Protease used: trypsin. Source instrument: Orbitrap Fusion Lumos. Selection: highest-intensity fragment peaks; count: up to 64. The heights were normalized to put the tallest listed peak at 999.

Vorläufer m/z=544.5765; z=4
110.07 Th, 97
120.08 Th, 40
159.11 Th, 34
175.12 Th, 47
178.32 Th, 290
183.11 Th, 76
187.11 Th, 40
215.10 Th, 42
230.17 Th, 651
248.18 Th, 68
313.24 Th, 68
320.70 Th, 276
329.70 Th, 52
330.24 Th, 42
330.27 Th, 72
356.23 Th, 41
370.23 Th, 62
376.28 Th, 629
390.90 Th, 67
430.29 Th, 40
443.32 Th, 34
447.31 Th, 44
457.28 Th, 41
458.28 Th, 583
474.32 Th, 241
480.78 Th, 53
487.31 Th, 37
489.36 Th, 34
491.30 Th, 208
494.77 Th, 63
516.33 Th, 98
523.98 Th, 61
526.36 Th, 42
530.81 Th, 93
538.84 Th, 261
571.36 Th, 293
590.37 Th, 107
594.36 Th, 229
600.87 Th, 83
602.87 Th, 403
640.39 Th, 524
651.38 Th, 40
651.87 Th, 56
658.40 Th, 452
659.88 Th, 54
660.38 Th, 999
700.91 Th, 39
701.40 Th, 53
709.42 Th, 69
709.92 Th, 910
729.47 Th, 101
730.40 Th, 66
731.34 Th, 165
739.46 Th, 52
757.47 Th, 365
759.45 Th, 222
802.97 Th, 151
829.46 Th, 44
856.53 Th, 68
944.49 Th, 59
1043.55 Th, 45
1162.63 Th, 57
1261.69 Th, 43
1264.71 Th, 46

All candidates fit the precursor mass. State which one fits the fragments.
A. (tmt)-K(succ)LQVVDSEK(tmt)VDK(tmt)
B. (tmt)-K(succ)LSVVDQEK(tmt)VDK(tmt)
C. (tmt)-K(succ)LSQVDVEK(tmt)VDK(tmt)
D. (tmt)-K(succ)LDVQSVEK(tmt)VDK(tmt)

B, peptide (tmt)-K(succ)LSVVDQEK(tmt)VDK(tmt).

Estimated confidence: highly likely, 90%
Matched peaks: 159.11 (int SV-CO); 187.11 (int SV); 215.10 (int VD); 230.17 (whole tag); 320.70 (b3-H2O++); 329.70 (b3++); 370.23 (b4-H2O++); 376.28 (y1); 430.29 (a1); 458.28 (b1); 474.32 (y4++); 487.31 (int EK(tmt)); 491.30 (y2); 538.84 (y5++); 571.36 (b2); 590.37 (y3); 594.36 (y6-NH3++); 602.87 (y6++); 640.39 (b3-H2O); 651.38 (y7-H2O++); 651.87 (y7-NH3++); 658.40 (b3); 660.38 (y7++); 700.91 (y8-H2O++); 701.40 (y8-NH3++); 709.92 (y8++); 729.47 (a4); 730.40 (int DQEK(tmt)); 739.46 (b4-H2O); 757.47 (b4); 759.45 (y9++); 802.97 (y10++); 856.53 (b5)